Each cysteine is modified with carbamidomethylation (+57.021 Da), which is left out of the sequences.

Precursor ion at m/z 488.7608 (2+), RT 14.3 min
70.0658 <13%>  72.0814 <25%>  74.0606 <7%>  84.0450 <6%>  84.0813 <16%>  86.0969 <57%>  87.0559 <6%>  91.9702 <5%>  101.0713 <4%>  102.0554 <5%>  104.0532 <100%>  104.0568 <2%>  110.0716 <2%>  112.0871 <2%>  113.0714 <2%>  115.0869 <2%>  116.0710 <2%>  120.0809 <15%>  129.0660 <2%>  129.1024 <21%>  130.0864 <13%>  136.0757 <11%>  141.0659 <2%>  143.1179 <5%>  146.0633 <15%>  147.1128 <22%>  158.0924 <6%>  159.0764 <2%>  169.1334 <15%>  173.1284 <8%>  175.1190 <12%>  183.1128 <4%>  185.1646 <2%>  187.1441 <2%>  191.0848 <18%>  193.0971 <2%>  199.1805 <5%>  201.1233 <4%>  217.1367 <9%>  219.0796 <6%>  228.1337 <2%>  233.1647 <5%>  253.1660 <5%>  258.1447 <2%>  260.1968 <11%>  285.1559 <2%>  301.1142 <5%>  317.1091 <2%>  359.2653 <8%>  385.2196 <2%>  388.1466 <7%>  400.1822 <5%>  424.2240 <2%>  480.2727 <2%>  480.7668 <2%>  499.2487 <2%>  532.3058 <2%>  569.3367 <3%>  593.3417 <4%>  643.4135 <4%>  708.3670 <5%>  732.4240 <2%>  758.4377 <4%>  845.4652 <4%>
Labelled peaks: 72.08 V immonium, 84.08 K-17 immonium, 86.10 L/I immonium, 87.06 N immonium, 104.05 M immonium, 129.10 y1-18, 130.09 y1-17, 147.11 y1, 191.08 a2, 219.08 b2, 260.20 y2, 285.16 internal-NAV, 301.11 internal-DNA, 317.11 internal-SDN, 359.27 y3, 388.15 internal-SDNA, 400.18 internal-DNAV, 643.41 y6, 758.44 y7, 845.47 y8
Best hit: MSDNAVVLK, probability 99%
Mods: none
Formula: C41H73N11O14S
Calculated monoisotopic mass: 975.5059 Da
Bond coverage: 6 of 8
Order taken from the database: N4-V6

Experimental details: The digestion used trypsin. Acquisition: HCD on Q Exactive.